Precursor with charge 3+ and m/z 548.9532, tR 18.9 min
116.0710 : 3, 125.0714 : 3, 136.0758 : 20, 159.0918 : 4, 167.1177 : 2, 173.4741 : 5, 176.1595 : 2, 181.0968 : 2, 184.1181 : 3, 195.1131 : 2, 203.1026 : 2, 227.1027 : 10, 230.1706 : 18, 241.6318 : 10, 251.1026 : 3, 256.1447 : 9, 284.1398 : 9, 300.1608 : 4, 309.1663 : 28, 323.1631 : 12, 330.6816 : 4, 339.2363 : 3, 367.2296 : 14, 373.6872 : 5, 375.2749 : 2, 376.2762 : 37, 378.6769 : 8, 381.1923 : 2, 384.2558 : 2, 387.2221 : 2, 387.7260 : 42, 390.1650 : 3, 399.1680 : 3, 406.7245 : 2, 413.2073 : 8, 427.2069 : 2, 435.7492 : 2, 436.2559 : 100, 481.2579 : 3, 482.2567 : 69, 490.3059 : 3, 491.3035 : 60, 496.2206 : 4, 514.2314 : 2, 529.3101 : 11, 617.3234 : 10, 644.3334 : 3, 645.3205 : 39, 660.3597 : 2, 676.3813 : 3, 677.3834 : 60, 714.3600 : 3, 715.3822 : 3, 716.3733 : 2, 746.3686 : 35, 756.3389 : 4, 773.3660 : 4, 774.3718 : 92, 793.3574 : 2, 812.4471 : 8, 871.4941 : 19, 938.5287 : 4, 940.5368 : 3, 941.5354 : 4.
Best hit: (tmt)-HDYEPPWDK(tmt)
Probability correct: 99%
Mods: a TMT 6/10/11-plex tag on the N-terminus and a TMT 6/10/11-plex tag on K9
Elemental formula: C71[13C]8H111N15[15N]2O21
Precursor error: +1.7 ppm
Matched intensity: 57%
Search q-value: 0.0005
Source protein: Transmembrane 9 superfamily member (CHLRE_10g439850v5, A8IIL1)
Residues: 206-214
Order taken from the database: none
Peak labels: 136.0758 Y immonium, 159.0918 W immonium, 167.1177 PP-CO internal, 184.1181 b1++, 195.1131 PP internal, 227.1027 EP internal, 230.1706 whole tag, 241.6318 b2++, 256.1447 PW-CO internal, 284.1398 PW internal, 323.1631 b3++, 330.6816 y3-NH3++, 339.2363 a1, 367.2296 b1, 376.2762 y1, 378.6769 b4-H2O++, 381.1923 PPW internal, 387.7260 y4++, 390.1650 YEP internal, 399.1680 PWD internal, 427.2069 b5-H2O++, 482.2567 b2, 491.3035 y2, 496.2206 PPWD internal, 617.3234 a3, 645.3205 b3, 660.3597 y3-NH3, 677.3834 y3, 871.4941 y5

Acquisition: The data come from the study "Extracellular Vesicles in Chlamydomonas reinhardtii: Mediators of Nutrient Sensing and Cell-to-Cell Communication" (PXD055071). The biological source of the sample is Chlamydomonas reinhardtii. The sample: material: extracellular vesicles from culture medium. Proteins were cut into peptides with trypsin. Measured on Orbitrap Fusion (HCD).